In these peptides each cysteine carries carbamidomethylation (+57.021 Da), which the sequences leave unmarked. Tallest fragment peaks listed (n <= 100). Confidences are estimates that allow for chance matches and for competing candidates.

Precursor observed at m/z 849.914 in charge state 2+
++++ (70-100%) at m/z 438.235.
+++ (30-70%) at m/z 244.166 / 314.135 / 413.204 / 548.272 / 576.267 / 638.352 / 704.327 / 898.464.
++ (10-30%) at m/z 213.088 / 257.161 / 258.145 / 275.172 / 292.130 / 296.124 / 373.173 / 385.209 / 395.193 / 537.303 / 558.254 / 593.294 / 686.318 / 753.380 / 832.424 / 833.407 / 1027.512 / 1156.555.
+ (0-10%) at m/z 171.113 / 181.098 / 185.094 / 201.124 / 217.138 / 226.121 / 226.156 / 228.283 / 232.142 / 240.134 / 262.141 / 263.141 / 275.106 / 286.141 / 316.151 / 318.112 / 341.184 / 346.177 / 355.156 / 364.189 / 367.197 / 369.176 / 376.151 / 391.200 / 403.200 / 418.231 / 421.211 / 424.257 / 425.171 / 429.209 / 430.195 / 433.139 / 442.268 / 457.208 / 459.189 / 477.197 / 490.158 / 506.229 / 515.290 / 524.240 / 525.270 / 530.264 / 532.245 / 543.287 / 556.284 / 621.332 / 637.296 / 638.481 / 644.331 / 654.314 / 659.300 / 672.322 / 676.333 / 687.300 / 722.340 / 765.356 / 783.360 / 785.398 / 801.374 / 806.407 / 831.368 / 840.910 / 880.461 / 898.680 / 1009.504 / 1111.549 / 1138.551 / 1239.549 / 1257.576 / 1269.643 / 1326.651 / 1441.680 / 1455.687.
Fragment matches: no assignments
Assignment: none found
Observed mass: 1697.813 Da

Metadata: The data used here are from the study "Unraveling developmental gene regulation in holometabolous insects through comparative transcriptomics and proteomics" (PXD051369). Material from Bombyx mori was analysed. Conditions of this sample: material: whole animal; time: egg, freshly laid (white); stage: egg. Enzymatic digestion was performed using trypsin. For these measurements the instrument was Orbitrap Exploris 480 and fragmentation was done by HCD.